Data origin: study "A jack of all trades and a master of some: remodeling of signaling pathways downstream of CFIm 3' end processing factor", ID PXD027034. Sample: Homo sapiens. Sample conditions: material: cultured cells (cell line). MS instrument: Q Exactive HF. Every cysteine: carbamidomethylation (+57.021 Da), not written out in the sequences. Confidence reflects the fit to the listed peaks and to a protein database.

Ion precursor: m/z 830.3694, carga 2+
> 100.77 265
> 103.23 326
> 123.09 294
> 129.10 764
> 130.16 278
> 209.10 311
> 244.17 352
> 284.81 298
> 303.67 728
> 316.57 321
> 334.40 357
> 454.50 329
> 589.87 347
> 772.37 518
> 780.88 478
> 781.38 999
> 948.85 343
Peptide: not identified